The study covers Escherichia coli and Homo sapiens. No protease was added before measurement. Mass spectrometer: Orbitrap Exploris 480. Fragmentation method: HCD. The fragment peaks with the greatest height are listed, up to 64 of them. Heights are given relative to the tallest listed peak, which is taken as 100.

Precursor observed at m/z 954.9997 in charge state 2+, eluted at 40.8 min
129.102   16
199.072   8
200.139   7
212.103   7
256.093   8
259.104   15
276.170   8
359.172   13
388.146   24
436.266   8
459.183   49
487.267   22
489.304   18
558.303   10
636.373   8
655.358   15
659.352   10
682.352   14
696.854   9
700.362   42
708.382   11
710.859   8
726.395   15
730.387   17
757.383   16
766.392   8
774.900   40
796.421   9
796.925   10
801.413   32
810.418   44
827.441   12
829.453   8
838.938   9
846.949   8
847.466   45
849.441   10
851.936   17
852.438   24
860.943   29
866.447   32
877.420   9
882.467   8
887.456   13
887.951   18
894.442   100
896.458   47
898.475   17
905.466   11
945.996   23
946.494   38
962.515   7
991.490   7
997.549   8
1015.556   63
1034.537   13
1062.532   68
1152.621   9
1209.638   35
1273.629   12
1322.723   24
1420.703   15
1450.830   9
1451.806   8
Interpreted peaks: 489.304 y5; 636.373 y6; 847.466 y8; 1015.556 y10; 1152.621 y11; 1209.638 y12; 1322.723 y13; 1450.830 y14; 388.146 b4; 459.183 b5; 700.362 b7; 757.383 b8; 894.442 b9; 991.490 b10; 1062.532 b11; 1273.629 b13; 1420.703 b14; 710.859 b14^2; 774.900 b15^2; 810.418 b16^2; 860.943 b17^2; 896.458 b18^2; 829.453 y8-H2O; 997.549 y10-H2O; 199.072 b2-H2O; 256.093 b3-H2O; 682.352 b7-H2O; 877.420 b9-NH3; 766.392 b15-NH3^2; 801.413 b16-H2O^2; 851.936 b17-H2O^2; 852.438 b17-NH3^2; 887.456 b18-H2O^2; 887.951 b18-NH3^2; 866.447 a9; 1034.537 a11; 945.996 precursor-H2O^2; 946.494 precursor-NH3^2; 200.139 internal AK; 212.103 internal PN; 259.104 internal SGN; 276.170 internal FK; 359.172 internal PNF; 436.266 internal KIGH; 487.267 internal PNFK; 558.303 internal PNFKA; 655.358 internal PAPNFK; 659.352 internal PNFKAT
Suggested sequence: [Acetyl]-SSGNAKIGHPAPNFKATAV - near certain
Mods: acetylation on the N-terminus
Precursor error: -0.3 ppm
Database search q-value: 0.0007
Order not shown by the fragments: S1-N4, P12-N13